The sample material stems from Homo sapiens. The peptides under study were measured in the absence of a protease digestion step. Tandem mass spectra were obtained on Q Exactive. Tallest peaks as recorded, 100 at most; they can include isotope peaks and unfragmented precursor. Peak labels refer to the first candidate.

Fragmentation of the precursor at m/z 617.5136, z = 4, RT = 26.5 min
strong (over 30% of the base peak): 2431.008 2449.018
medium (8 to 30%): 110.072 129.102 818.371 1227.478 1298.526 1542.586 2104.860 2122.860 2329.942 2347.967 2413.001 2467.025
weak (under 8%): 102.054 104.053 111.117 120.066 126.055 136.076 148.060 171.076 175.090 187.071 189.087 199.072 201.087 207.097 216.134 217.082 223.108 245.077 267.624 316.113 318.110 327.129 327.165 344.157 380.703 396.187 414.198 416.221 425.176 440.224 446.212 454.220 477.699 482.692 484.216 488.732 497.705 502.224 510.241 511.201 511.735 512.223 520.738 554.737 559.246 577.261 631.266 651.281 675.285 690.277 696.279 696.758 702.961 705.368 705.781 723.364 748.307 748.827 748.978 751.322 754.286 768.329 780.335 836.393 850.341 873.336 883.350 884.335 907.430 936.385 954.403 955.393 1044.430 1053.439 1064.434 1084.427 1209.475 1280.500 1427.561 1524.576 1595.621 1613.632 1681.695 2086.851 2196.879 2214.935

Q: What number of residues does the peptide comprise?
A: 23 amino acid residues.

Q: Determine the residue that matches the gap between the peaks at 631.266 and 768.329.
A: The gap is 137.063, which matches histidine (H), residue mass 137.059.

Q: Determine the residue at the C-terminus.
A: That is threonine (T).

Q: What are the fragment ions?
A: 120.066 = y1 +T; 207.097 = y2 +S; 344.157 = y3 +H; 223.108 = y4(2+) +T; 502.224 = y5 +G; 631.266 = y6 +E; 768.329 = y7 +H; 883.350 = y8 +D; 954.403 = y9 +A; 477.699 = y9(2+); 1227.478 = y12 +GSE; 1298.526 = y13 +A; 1427.561 = y14 +E; 1542.586 = y15 +D; 1613.632 = y16 +A; 2122.860 = y20; 217.082 = b2 +ES; 723.364 = b6; 520.738 = b9(2+) +MAD; 2347.967 = b22; 484.216 = y5-H2O; 936.385 = y9-H2O; 1209.475 = y12-H2O; 1280.500 = y13-H2O; 1524.576 = y15-H2O; 1595.621 = y16-H2O; 2104.860 = y20-H2O; 199.072 = b2-H2O; 327.165 = b3-H2O; 414.198 = b4-H2O; 577.261 = b5-H2O; 836.393 = b7-H2O; 907.430 = b8-H2O; 454.220 = b8-H2O(2+); 511.735 = b9-H2O(2+); 512.223 = b9-NH3(2+); 1681.695 = b16-H2O; 1053.439 = b20-H2O(2+); 2329.942 = b22-H2O; 102.054 = a1; 189.087 = a2; 2467.025 = p; 187.071 = internal AD; 201.087 = internal EA; 216.134 = internal SK; 245.077 = internal DE; 316.113 = internal ADE; 318.110 = internal MAD; 425.176 = internal HEGT; 510.241 = internal SYKM; 104.053 = imm(M); 110.072 = imm(H); 136.076 = imm(Y)

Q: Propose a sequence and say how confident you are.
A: ESKSYKMADEAGSEADHEGTHST, near certain, 99%

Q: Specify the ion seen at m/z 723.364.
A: Assignment for m/z 723.364: b6, i.e. the first 6 residues (ESKSYK), charge 1+.

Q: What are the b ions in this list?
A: b2, b6, b9 and b22.

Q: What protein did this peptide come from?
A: Fibrinogen alpha chain (FGA, P02671), residues 597 to 619.